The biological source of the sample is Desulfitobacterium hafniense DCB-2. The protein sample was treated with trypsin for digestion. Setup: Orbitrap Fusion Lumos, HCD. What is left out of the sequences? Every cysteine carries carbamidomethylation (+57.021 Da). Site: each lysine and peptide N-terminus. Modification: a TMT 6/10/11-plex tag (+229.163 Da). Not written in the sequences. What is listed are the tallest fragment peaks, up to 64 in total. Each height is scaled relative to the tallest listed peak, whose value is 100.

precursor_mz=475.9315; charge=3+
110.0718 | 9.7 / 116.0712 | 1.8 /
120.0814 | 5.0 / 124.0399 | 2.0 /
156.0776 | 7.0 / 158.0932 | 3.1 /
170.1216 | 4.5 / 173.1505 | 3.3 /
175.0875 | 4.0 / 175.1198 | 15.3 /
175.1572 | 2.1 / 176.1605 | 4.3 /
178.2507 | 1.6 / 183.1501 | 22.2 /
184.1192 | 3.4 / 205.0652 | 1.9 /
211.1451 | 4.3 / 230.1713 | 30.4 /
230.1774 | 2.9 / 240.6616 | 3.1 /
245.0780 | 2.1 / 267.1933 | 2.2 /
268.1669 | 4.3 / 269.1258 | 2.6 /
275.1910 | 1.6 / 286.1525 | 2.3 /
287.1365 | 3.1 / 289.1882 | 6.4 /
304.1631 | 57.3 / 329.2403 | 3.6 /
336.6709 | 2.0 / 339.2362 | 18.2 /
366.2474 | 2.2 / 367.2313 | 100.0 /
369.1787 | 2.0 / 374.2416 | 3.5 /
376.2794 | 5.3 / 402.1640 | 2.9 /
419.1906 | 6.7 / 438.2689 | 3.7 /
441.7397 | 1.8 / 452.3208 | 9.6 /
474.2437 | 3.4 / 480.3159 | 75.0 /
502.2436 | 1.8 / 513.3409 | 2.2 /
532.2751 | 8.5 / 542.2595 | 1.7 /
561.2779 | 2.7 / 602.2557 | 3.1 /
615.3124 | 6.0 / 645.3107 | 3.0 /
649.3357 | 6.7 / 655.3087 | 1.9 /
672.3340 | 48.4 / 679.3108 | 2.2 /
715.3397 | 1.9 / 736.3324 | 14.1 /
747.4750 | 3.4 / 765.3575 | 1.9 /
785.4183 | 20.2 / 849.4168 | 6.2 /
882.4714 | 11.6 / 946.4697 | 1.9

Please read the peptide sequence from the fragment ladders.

Precursor neutral mass is 1424.773 Da (m/z 475.9315, charge state 3+).

From a start of water plus a proton (19.018), the y ions read from the C-terminal end:
y1 175.1198: +156.1020 = R
y2 304.1631: +129.0433 = E
y3 419.1906: +115.0275 = D
y4 532.2751: +113.0845 = L/I
y5 679.3108: +147.0357 = M(+15.99)
y6 736.3324: +57.0216 = G
y7 849.4168: +113.0844 = L/I
y8 946.4697: +97.0529 = P
Delta (MH+ - last y): 479.31 = a gap that fits H + L/I, after taking off the terminal +229.16 (order open)

With a proton (1.007) as the starting point, the b ladder from the N-terminus reads:
b1 367.2313: +366.2240 = H with the terminal +229.16
b2 480.3159: +113.0846 = L/I
b ion 747.4750: +267.1591 = a gap of unknown composition

Matched peptide: HIPLGM[Oxidation]LDER. Calculated mass: 1424.765 Da. The steps do not tell L from I, so the letters chosen there are not shown by the ladders.

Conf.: near certain
Peak annotations:
- 110.0718: immonium H
- 158.0932: y1-NH3
- 175.1198: y1
- 183.1501: int(IP-CO)
- 184.1192: b1^2
- 205.0652: int(GM[Oxidation])
- 211.1451: int(IP)
- 230.1713: whole tag
- 240.6616: b2^2
- 245.0780: int(DE)
- 268.1669: int(PLG)
- 286.1525: y2-H2O
- 287.1365: y2-NH3
- 289.1882: b3^2
- 304.1631: y2
- 339.2362: a1
- 367.2313: b1
- 374.2416: b5^2
- 402.1640: y3-NH3
- 419.1906: y3
- 452.3208: a2
- 480.3159: b2
- 532.2751: y4
- 615.3124: y5-CH4SO
- 672.3340: y6-CH4SO
- 679.3108: y5
- 736.3324: y6
- 747.4750: b5
- 785.4183: y7-CH4SO
- 849.4168: y7
- 882.4714: y8-CH4SO
- 946.4697: y8